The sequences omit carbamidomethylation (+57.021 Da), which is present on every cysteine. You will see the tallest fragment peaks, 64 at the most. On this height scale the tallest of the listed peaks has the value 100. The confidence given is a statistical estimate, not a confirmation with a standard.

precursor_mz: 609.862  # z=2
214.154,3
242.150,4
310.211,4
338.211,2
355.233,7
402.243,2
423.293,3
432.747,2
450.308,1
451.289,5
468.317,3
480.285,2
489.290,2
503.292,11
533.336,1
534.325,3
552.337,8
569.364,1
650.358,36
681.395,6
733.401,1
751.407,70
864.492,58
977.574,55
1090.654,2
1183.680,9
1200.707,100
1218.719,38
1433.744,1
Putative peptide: QIILTFTNLR (confidence 0.99)
Theoretical neutral mass: 1217.7132 Da
Backbone bonds with an ion: 7 of 9
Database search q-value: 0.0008
Source protein: Cubilin (Cubn, Q9JLB4)
Location: 2489-2498
Protein's organism: Mus musculus
Precursor neutral mass: 1217.709 Da
Residues the ladder does not order: N8-R10
Assigned peaks: 214.154 is a2; 242.150 is b2; 355.233 is b3; 402.243 is y3; 432.747 is y7^2+; 450.308 is b4-H2O; 451.289 is b4-NH3; 468.317 is b4; 480.285 is y8-H2O^2+; 489.290 is y8^2+; 503.292 is y4; 552.337 is b5-NH3; 569.364 is b5; 650.358 is y5; 733.401 is y6-H2O; 751.407 is y6; 864.492 is y7; 977.574 is y8; 1090.654 is y9; 1218.719 is prec

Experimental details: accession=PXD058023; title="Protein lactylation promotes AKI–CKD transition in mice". The sample is from Mus musculus. Experimental condition: material: kidney. Digest: trypsin. The data come from timsTOF Pro. Fragment m/z values are singly charged equivalents where a charge could be assigned, and as recorded otherwise.